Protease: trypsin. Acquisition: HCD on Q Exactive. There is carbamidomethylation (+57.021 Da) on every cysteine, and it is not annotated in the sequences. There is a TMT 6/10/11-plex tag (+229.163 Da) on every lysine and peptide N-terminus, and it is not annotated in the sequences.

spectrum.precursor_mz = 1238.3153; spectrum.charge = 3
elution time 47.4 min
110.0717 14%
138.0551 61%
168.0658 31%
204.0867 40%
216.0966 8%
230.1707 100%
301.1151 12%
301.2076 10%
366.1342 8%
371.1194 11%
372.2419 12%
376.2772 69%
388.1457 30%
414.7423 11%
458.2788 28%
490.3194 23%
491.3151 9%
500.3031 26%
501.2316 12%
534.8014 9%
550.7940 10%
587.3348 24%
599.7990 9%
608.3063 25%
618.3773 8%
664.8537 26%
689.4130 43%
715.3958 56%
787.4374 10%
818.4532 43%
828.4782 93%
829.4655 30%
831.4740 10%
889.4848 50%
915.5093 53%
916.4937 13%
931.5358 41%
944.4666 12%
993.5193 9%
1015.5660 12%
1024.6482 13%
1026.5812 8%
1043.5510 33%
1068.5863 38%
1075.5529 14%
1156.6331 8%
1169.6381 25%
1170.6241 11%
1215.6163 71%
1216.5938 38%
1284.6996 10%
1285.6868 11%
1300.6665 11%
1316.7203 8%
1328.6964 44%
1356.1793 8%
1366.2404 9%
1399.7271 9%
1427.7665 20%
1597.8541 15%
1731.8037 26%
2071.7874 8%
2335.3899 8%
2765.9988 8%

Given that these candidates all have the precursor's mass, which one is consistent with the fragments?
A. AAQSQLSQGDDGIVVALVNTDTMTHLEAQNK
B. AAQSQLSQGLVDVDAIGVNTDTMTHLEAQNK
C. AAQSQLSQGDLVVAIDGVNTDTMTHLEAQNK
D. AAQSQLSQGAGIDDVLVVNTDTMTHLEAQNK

C, namely AAQSQLSQGDLVVAIDGVNTDTMTHLEAQNK.

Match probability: 0.99
Peaks accounted for: 376.28 (y(1) +K) | 490.32 (y(2) +N) | 618.38 (y(3) +Q) | 689.41 (y(4) +A) | 818.45 (y(5) +E) | 931.54 (y(6) +L) | 1068.59 (y(7) +H) | 534.80 (y(7)++) | 1169.64 (y(8) +T) | 1300.67 (y(9) +M) | 944.47 (y(15)++) | 1399.73 (y(24)++) | 301.21 (b(1) +A) | 372.24 (b(2) +A) | 500.30 (b(3) +Q) | 587.33 (b(4) +S) | 715.40 (b(5) +Q) | 828.48 (b(6) +L) | 915.51 (b(7) +S) | 1043.55 (b(8) +Q) | 1215.62 (b(10) +GD) | 1328.70 (b(11) +L) | 1427.77 (b(12) +V) | 1597.85 (b(14) +VA) | 1015.57 (a(8)) | 216.10 (internal QS) | 301.12 (internal QGD) | 388.15 (internal SQGD) | 110.07 (immonium H) | 230.17 (tag ion)